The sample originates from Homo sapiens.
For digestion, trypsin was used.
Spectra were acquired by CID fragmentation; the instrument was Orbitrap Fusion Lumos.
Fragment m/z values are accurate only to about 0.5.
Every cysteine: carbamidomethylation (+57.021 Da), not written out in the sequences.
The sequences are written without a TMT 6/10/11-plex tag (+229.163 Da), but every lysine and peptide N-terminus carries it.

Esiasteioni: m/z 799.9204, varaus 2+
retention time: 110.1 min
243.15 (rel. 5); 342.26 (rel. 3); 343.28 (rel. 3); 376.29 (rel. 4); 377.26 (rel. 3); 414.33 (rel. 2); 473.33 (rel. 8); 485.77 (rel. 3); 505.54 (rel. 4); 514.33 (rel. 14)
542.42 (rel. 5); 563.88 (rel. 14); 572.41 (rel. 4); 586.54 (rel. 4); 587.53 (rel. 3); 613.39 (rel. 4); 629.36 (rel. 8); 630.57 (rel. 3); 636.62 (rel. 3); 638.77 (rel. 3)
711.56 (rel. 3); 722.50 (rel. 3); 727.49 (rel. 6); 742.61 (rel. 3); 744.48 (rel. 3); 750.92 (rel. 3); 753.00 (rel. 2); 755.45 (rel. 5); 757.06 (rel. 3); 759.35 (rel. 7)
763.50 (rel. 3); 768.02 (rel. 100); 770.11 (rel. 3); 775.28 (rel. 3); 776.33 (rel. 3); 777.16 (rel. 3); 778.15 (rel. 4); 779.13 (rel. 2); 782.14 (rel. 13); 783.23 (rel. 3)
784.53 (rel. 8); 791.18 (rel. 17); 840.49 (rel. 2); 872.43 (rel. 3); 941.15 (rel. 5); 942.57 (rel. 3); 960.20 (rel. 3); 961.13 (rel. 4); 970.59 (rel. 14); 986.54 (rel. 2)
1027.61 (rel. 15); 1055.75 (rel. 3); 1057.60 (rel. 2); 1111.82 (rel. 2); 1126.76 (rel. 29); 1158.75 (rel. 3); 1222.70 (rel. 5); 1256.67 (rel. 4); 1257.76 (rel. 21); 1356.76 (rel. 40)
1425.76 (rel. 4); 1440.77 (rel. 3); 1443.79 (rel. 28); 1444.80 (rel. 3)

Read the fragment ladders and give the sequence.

A neutral mass of 1597.826 Da follows from the precursor at m/z 799.9204 with charge 2+.

y ladder, read from the C-terminal end, beginning with water plus a proton (19.018):
y2 243.15: +224.13 = possibly H + S (order not shown)
y3 342.26: +99.11 = V
y4 473.33: +131.07 = M
y5 572.41: +99.08 = V
y6 629.36: +56.95 = G
y8 872.43: +243.07 = possibly D + Q, or E + N, or G + W, or R + S (order not shown)
y9 986.54: +114.11 = N
y10 1057.60: +71.06 = A
y12 1256.67: +199.07 = possibly A + Q (order not shown)
How far from the last y ion to MH+? 342.16 = L/I with the terminal +229.16

Here is the b series, read from the N-terminus and starting from a proton (1.007):
b1 343.28: +342.27 = L/I with the terminal +229.16
b2 414.33: +71.05 = A
b3 542.42: +128.09 = Q
b4 613.39: +70.97 = A
b5 727.49: +114.10 = N
b6 784.53: +57.04 = G
b7 970.59: +186.06 = W
b8 1027.61: +57.02 = G
b9 1126.76: +99.15 = V
b10 1257.76: +131.00 = M
b11 1356.76: +99.00 = V
b12 1443.79: +87.03 = S
From the last b ion to the whole peptide (MH+, less water): 137.03 = H

This spectrum was matched to LAQANGWGVMVSH, which has a computed mass of 1597.824 Da. The mass differences alone cannot distinguish L from I.

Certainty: very strong
Assigned peaks:
1356.76 → b11
1126.76 → b9
1443.79 → b12
1257.76 → b10
791.18 → prec-H2O^2
1027.61 → b8
970.59 → b7
514.33 → a3
629.36 → y6
473.33 → y4
784.53 → b6
727.49 → b5
243.15 → y2
542.42 → b3
1425.76 → b12-H2O
1256.67 → y12
572.41 → y5
613.39 → b4
872.43 → y8
942.57 → a7
342.26 → y3
1444.80 → b12 13C
343.28 → b1
1057.60 → y10
986.54 → y9
414.33 → b2